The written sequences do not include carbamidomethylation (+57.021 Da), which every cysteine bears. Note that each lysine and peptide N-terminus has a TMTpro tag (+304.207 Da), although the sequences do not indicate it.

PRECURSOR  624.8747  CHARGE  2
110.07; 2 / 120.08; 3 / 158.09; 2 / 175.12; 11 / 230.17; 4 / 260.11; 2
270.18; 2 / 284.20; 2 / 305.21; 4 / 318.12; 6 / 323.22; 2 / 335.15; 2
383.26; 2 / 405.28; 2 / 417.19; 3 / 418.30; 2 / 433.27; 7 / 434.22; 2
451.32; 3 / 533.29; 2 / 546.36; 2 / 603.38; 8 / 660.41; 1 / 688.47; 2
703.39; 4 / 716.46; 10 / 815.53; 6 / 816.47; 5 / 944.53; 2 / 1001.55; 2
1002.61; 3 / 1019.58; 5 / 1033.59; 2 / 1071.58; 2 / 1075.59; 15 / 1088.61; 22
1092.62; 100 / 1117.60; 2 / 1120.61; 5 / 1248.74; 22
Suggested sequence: QLGLVVCR 99%
Modified residues: only the fixed ones
Formula: C48[13C]7H98N14[15N]2O14S
Theoretical neutral mass: 1247.7345 Da
Error: +0.3 ppm
Matched intensity: 37%
Measured neutral mass: 1247.735 Da
Stretches of unproven order: none
Interpreted peaks:
110.07; 2 "?" / 120.08; 3 "?" / 158.09; 2 "y1-NH3" / 175.12; 11 "y1" / 230.17; 4 "?" / 260.11; 2 "?"
270.18; 2 "int(GLV)" / 284.20; 2 "int(LGL)" / 305.21; 4 "whole tag" / 318.12; 6 "y2-NH3" / 323.22; 2 "?" / 335.15; 2 "y2"
383.26; 2 "int(LGLV)" / 405.28; 2 "a1" / 417.19; 3 "y3-NH3" / 418.30; 2 "?" / 433.27; 7 "b1" / 434.22; 2 "y3"
451.32; 3 "?" / 533.29; 2 "y4" / 546.36; 2 "b2" / 603.38; 8 "b3" / 660.41; 1 "?" / 688.47; 2 "a4"
703.39; 4 "y6" / 716.46; 10 "b4" / 815.53; 6 "b5" / 816.47; 5 "y7" / 944.53; 2 "?" / 1001.55; 2 "?"
1002.61; 3 "?" / 1019.58; 5 "?" / 1033.59; 2 "?" / 1071.58; 2 "?" / 1075.59; 15 "?" / 1088.61; 22 "?"
1092.62; 100 "?" / 1117.60; 2 "?" / 1120.61; 5 "?" / 1248.74; 22 "precursor"

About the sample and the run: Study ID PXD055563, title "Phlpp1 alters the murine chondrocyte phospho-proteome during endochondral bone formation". Species sampled: Mus musculus. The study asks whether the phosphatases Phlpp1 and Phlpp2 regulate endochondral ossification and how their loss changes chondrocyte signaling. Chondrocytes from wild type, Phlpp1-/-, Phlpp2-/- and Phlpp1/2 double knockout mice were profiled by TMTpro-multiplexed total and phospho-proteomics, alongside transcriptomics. Sample conditions: material: chondrocytes; extract: total protein (unenriched); fraction: 12. The peptides come from proteins digested with trypsin. Acquired on Orbitrap Fusion Lumos.